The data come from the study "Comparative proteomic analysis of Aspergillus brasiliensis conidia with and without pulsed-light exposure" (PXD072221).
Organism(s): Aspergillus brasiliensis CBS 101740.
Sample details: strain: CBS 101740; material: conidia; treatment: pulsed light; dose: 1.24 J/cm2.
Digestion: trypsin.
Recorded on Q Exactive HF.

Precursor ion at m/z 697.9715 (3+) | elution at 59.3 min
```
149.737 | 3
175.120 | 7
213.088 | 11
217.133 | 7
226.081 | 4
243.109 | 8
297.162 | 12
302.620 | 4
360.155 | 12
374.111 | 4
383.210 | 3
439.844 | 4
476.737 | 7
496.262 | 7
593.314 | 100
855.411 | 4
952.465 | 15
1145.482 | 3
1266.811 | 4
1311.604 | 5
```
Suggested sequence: NQC(+57.02)GSSFPDFPFDPPSHR
Confidence in the match: 90%
Also possible: none in contention
Modified residues: carbamidomethylation on C3 | Monoisotopic mass: 2090.8905 Da | Error: +1.0 ppm | Matched intensity: 85% | Cleavages seen: 7 of 17 | Protein's organism: Aspergillus brasiliensis | Residues whose order the peaks leave open: N1-Q2, C3-F7, P8-F10, F12-D13, P15-H17
Fragment ions:
175.120,y1+
213.088,internal-PD
226.081,b2-NH3+
243.109,b2+
297.162,y5++
360.155,internal-FPD
476.737,y8++
496.262,y4+
593.314,y5+
855.411,y7+
952.465,y8+
1311.604,y11+